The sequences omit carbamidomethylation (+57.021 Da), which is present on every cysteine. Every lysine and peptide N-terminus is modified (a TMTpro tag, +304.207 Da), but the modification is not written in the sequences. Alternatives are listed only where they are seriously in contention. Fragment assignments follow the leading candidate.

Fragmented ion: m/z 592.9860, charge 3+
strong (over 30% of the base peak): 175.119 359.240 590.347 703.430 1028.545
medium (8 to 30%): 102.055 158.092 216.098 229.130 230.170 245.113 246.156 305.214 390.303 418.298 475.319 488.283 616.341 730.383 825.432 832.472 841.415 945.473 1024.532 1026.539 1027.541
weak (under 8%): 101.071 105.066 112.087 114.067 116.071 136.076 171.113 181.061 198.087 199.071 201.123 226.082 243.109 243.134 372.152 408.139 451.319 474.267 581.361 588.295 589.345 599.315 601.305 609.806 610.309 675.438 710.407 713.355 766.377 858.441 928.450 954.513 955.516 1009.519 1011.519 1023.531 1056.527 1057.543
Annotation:
  175.119 y(1) +R
  246.156 y(2) +A
  359.240 y(3) +L
  488.283 y(4) +E
  616.341 y(5) +Q
  730.383 y(6) +N
  858.441 y(7) +Q
  945.473 y(8) +S
  418.298 b(1) +I
  475.319 b(2) +G
  590.347 b(3) +D
  703.430 b(4) +L
  832.472 b(5) +E
  158.092 y(1)-NH3
  229.130 y(2)-NH3
  599.315 y(5)-NH3
  713.355 y(6)-NH3
  841.415 y(7)-NH3
  928.450 y(8)-NH3
  390.303 a(1)
  675.438 a(4)
  198.087 internal-SQ-H2O
  216.098 internal-SQ
  243.109 internal-QN
  243.134 internal-LE
  372.152 internal-NQE
  101.071 imm(Q)
  102.055 imm(E)
  112.087 imm(R-NH3)
  305.214 cleaved tag
Ranked matches:
1. IGDLESQNQELAR (prob. 99%)
Modifications: only the fixed ones
Elemental formula: C68[13C]7H126N20[15N]2O27
Calculated monoisotopic mass: 1775.9338 Da
Error: +1.3 ppm
Cleavages seen: 12 of 12
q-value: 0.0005
Neutral mass: 1775.936 Da
Probable co-eluting peptide: IYEDIAR, 2+, precursor 592.34. Ions: y(4) 474.267, b(2) 581.361, b(3) 710.407, y(6) 766.377, b(4) 825.432

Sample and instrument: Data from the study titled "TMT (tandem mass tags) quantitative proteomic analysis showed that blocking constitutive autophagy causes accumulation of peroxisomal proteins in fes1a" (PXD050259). Material from Arabidopsis thaliana was analysed. Sample details: material: seedlings; medium: MS solid medium. The protease here was trypsin. These are HCD spectra acquired on Q Exactive HF.